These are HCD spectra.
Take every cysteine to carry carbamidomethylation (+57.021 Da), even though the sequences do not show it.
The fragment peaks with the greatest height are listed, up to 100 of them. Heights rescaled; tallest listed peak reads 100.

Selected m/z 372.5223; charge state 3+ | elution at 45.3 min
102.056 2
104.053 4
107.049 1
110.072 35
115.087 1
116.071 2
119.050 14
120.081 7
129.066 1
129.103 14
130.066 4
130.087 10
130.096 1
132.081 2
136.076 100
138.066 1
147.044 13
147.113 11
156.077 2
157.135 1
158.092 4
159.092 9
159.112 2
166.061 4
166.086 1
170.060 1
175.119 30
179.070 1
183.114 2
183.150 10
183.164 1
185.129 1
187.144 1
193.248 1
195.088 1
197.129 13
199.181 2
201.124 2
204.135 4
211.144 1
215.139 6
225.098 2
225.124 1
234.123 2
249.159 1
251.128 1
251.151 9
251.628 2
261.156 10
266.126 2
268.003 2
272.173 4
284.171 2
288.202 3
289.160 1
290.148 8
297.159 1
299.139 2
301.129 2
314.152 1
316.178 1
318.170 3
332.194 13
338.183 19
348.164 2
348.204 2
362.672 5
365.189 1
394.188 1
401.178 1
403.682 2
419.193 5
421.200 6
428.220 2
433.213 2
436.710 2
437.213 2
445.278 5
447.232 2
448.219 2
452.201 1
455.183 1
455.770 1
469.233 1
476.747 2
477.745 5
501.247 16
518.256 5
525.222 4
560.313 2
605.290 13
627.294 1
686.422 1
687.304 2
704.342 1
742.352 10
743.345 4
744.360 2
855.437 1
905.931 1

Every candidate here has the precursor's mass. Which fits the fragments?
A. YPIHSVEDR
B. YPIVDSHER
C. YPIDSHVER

Pick A, YPIHSVEDR.

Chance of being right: 0.99
Assignments:
102.06,imm E
110.07,imm H
136.08,imm Y
158.09,y1-NH3
175.12,y1
183.15,internal-PI-CO
211.14,internal-PI
225.10,internal-HS
251.15,internal-IH
290.15,y2
318.17,y8³⁺
338.18,internal-IHS
348.20,internal-PIH
362.67,y6-H2O²⁺
401.18,y3-H2O
419.19,y3
428.22,y7²⁺
476.75,y8²⁺
518.26,y4
605.29,y5
742.35,y6
855.44,y7